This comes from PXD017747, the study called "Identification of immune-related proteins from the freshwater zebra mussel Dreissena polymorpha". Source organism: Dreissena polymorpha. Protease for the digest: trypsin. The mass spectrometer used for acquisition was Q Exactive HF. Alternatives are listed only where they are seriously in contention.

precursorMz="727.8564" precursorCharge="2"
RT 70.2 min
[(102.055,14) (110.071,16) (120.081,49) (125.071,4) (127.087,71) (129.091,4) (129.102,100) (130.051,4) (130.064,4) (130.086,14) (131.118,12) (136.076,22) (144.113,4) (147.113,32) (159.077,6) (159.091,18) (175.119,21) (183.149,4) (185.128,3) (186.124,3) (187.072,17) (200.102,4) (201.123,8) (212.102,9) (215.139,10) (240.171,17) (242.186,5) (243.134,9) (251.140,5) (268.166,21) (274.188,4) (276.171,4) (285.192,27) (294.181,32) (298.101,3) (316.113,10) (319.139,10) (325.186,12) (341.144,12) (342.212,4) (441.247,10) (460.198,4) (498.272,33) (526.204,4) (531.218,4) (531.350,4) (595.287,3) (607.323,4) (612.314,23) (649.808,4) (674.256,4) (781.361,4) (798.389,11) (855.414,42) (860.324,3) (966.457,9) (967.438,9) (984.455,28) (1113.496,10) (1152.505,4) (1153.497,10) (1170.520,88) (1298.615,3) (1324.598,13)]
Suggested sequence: IK[Carbamyl]GEEGWNGFFK
ID confidence: medium
Competing matches: [Carbamyl]-IKGEEGWNGFFK (very low)
Labelled peaks (best match): 147.113 (y1), 294.181 (y2), 441.247 (y3), 498.272 (y4), 612.314 (y5), 798.389 (y6), 855.414 (y7), 984.455 (y8), 1113.496 (y9), 1170.520 (y10), 285.192 (b2), 342.212 (b3), 129.102 (y1-H2O), 130.086 (y1-NH3), 276.171 (y2-H2O), 595.287 (y5-NH3), 781.361 (y6-NH3), 966.457 (y8-H2O), 967.438 (y8-NH3), 1152.505 (y10-H2O), 1153.497 (y10-NH3), 1324.598 (y11-NH3), 268.166 (b2-NH3), 325.186 (b3-NH3), 159.077 (int. GE-CO), 187.072 (int. GE), 298.101 (int. GEE-H2O), 316.113 (int. GEE), 319.139 (int. NGF), 102.055 (imm E), 120.081 (imm F), 159.091 (imm W)